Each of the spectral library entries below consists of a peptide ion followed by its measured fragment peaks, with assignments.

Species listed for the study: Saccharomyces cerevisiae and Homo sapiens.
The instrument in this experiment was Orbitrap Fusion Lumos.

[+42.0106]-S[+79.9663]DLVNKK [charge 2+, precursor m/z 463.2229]
* 112.039|1
* 129.102|11 <y1-H2O>
* 130.050|1
* 130.086|5 <y1-NH3>
* 136.062|1
* 147.113|8 <y1>
* 167.055|5
* 178.272|2
* 181.060|2
* 185.165|1 <LV-CO internal>
* 199.071|13
* 201.123|1
* 213.160|1 <LV internal>
* 214.118|1 <VN internal>
* 225.042|1
* 226.118|6
* 227.066|45 <b2-H3PO4>
* 243.145|8 <NK internal>
* 257.197|2 <y2-H2O>
* 261.156|1
* 262.150|1
* 275.207|5 <y2>
* 280.164|1
* 294.145|2
* 301.205|4 <y5^2+>
* 312.155|4
* 319.139|1
* 327.202|1 <LVN internal>
* 340.150|21 <b3-H3PO4>
* 342.019|2
* 342.213|2 <VNK internal>
* 347.133|1
* 349.183|6
* 359.028|18
* 360.029|47
* 361.026|2
* 364.719|1
* 371.240|1 <y3-H2O>
* 372.224|2 <y3-NH3>
* 389.250|17 <y3>
* 393.213|2
* 396.721|1
* 399.229|5
* 401.250|1
* 405.229|15
* 411.224|3
* 413.718|3
* 414.234|100 <parent-H3PO4^2+>
* 422.724|2
* 430.089|27
* 439.218|4 <b4-H3PO4>
* 446.120|3
* 470.309|2 <y4-H2O>
* 471.292|3 <y4-NH3>
* 488.319|28 <y4>
* 500.318|2
* 553.262|1 <b5-H3PO4>
* 559.322|1
* 584.377|1 <y5-NH3>
* 601.402|18 <y5>
* 699.366|6
Reliability: confident

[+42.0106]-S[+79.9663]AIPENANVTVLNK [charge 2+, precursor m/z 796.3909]
* 136.061|9
* 147.112|6 <y1>
* 152.056|7
* 155.081|5
* 157.060|4
* 159.112|4
* 183.076|43 <b2-H3PO4>
* 198.086|4
* 199.107|6 <PE-CO internal>
* 226.154|6
* 227.102|11 <PE internal>
* 244.165|13
* 261.155|11 <y2>
* 268.164|42
* 296.159|12 <b3-H3PO4>
* 341.144|6 <PEN internal>
* 374.238|10 <y3>
* 412.181|7 <PENA internal>
* 470.271|5
* 526.224|6 <PENAN internal>
* 542.709|8
* 551.212|6
* 574.356|14 <y5>
* 591.310|6 <y11-NH3^2+>
* 599.824|75 <y11^2+>
* 608.267|5
* 625.292|9 <PENANV internal>
* 644.746|6
* 689.281|5
* 698.286|45
* 708.330|4
* 710.369|5
* 723.258|5
* 747.274|9
* 747.777|10
* 758.051|5
* 758.375|4
* 764.049|14
* 764.383|4
* 786.469|6
* 787.467|9 <y7>
* 790.375|5
* 807.397|4
* 825.407|6
* 858.503|5 <y8>
* 938.498|5
* 952.992|4
* 963.450|4
* 972.544|25 <y9>
* 1000.370|9
* 1031.000|6
* 1037.597|4
* 1081.523|9
* 1083.408|4
* 1084.405|5
* 1101.583|12 <y10>
* 1102.418|4
* 1112.555|4
* 1152.409|6
* 1155.447|4
* 1181.615|8 <y11-NH3>
* 1198.639|100 <y11>
* 1250.383|4
* 1288.481|10
Reliability: confident